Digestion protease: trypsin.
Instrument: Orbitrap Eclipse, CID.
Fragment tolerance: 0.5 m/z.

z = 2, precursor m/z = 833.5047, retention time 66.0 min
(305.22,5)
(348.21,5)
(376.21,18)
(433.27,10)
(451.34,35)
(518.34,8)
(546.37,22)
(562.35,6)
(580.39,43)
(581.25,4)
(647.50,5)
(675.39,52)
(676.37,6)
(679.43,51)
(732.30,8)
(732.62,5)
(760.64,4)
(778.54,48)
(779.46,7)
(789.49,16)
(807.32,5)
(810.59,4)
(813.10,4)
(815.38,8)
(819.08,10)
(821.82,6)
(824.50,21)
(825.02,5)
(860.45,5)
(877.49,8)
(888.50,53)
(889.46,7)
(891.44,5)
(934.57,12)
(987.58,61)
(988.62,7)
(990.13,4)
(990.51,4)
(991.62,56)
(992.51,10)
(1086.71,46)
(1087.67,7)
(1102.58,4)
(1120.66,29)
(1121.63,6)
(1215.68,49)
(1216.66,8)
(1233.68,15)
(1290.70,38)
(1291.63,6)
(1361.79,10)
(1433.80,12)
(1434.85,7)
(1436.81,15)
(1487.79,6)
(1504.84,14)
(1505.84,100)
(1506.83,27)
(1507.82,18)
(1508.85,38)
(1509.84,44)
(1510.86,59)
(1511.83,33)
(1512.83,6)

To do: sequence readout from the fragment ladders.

The neutral mass is 1664.995 Da for the 2+ precursor at m/z 833.5047.

y series from the C-terminal end, starting value H2O + H+ (19.018):
y1 451.34: +432.32 = K(+304.21)
y2 580.39: +129.05 = E
y3 679.43: +99.04 = V
y4 778.54: +99.11 = V
y5 877.49: +98.95 = V
y6 934.57: +57.08 = G
y7 991.62: +57.05 = G
y8 1120.66: +129.04 = E
y9 1233.68: +113.02 = L/I
y10 1290.70: +57.02 = G
The gap from the last y ion to the whole peptide (MH+) is 375.30, which corresponds to A with the terminal +304.21

b ladder from the N-terminus, baseline proton = 1.007:
b1 376.21: +375.20 = A with the terminal +304.21
b2 433.27: +57.06 = G
b3 546.37: +113.10 = L/I
b4 675.39: +129.02 = E
b5 732.30: +56.91 = G
b6 789.49: +57.19 = G
b7 888.50: +99.01 = V
b8 987.58: +99.08 = V
b9 1086.71: +99.13 = V
b10 1215.68: +128.97 = E
Step from the final b ion to the whole peptide (MH+ - H2O): 432.31 = K(+304.21)

We match the spectrum to [TMTpro]-AGLEGGVVVEK[TMTpro], calculated mass 1664.996 Da. Caveat: nothing in these steps tells L from I.

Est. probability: 99%
Assignments:
- 451.34: y1
- 580.39: y2
- 679.43: y3
- 778.54: y4
- 877.49: y5
- 934.57: y6
- 991.62: y7
- 1120.66: y8
- 1233.68: y9
- 1290.70: y10
- 376.21: b1
- 433.27: b2
- 546.37: b3
- 675.39: b4
- 732.30: b5
- 789.49: b6
- 888.50: b7
- 987.58: b8
- 1086.71: b9
- 1215.68: b10
- 562.35: y2-H2O
- 760.64: y4-H2O
- 1102.58: y8-H2O
- 348.21: a1
- 518.34: a3
- 647.50: a4
- 824.50: precursor-H2O(2+)
- 581.25: y2 iso1
- 676.37: b4 iso1
- 779.46: y4 iso1
- 889.46: b7 iso1
- 988.62: b8 iso1
- 992.51: y7 iso1
- 1087.67: b9 iso1
- 1121.63: y8 iso1
- 1291.63: y10 iso1